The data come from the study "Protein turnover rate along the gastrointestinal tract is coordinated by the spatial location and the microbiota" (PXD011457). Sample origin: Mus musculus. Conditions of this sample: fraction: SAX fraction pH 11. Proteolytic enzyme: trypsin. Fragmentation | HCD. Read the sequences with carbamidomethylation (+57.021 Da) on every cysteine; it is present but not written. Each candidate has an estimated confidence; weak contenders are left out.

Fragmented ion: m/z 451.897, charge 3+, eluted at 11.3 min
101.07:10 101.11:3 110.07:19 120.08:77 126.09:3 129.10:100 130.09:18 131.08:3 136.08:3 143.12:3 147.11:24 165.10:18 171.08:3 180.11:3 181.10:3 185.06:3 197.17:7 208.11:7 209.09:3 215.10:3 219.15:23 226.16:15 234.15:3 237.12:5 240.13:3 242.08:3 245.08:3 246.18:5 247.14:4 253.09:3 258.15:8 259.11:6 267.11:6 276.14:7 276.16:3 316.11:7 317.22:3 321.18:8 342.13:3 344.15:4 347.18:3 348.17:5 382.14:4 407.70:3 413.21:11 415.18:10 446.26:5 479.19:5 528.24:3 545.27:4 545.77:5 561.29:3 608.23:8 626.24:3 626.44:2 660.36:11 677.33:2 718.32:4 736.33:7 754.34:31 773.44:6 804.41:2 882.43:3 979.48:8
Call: VFQPKPEDHEK
Assignment confidence: almost certain
Modifications: none
Molecular formula: C61H92N16O19
Theoretical neutral mass: 1352.6725 Da
Matched intensity: 71%
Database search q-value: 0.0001
Measured neutral mass: 1352.669 Da
Stretches of unproven order: V1-F2, P6-E7
Ions assigned:
129.10 → y1-H2O
120.08 → Imm-F
754.34 → y6
147.11 → y1
219.15 → a2
110.07 → Imm-H
130.09 → y1-NH3
226.16 → internal PK
413.21 → y3
101.07 → Imm-Q
608.23 → internal PEDHE
979.48 → y8
258.15 → y2-H2O
276.14 → internal FQ
736.33 → y6-H2O
267.11 → internal HE
545.77 → y9-NH3²⁺
479.19 → internal PEDH
247.14 → b2
545.27 → y9-H2O²⁺
382.14 → internal EDH
528.24 → y4
276.16 → y2
882.43 → y7
342.13 → internal PED
101.11 → Imm-K
253.09 → internal DH
245.08 → internal ED